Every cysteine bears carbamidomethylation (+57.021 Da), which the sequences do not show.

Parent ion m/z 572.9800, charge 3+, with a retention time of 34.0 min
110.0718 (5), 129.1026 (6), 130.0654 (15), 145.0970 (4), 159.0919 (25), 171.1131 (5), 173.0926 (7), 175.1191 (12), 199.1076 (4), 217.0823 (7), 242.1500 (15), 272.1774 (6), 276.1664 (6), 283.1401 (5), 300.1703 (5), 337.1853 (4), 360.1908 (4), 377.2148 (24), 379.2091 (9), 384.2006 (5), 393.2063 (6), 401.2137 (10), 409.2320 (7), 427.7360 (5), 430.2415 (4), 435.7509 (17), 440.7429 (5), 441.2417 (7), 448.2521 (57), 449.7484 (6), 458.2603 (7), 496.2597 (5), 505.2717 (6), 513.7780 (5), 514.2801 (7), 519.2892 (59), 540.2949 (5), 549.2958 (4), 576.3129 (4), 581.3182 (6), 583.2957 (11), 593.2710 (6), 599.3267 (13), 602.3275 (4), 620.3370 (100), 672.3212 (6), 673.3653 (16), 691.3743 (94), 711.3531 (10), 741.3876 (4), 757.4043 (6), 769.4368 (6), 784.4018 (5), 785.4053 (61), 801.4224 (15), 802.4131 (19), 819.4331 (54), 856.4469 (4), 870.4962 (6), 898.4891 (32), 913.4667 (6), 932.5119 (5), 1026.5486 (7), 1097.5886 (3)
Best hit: [Acetyl]-RKNGTWLQATAATTR
Chance of being right: 90%
Elemental formula: C73H121N25O23; Theoretical neutral mass: 1715.9067 Da; Precursor error: +6.7 ppm; Explained intensity: 79%; From protein: Diphthine methyltransferase (DPH7, Q9BTV6)
Fragment assignments: 145.0970 int AT-CO, 159.0919 W immonium, 173.0926 int AT, 175.1191 y1+, 242.1500 int LQ, 276.1664 y2+, 300.1703 b5++, 337.1853 y7-H2O++, 360.1908 y3-NH3+, 377.2148 y3+, 384.2006 b6-H2O++, 393.2063 b6++, 401.2137 y8-H2O++, 430.2415 y4-H2O+, 440.7429 b7-H2O++, 448.2521 y4+, 449.7484 b7++, 513.7780 b8++, 519.2892 y5+, 540.2949 b9-H2O++, 549.2958 b9++, 581.3182 b5-H2O+, 599.3267 b5+, 602.3275 y6-H2O+, 620.3370 y6+, 673.3653 y7-H2O+, 691.3743 y7+, 785.4053 b6+, 801.4224 y8-H2O+, 802.4131 y8-NH3+, 819.4331 y8+, 870.4962 a7+, 898.4891 b7+, 932.5119 y9+, 1026.5486 b8+, 1097.5886 b9+

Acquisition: In terms of species, the sample is from Homo sapiens. The method of fragmentation was HCD.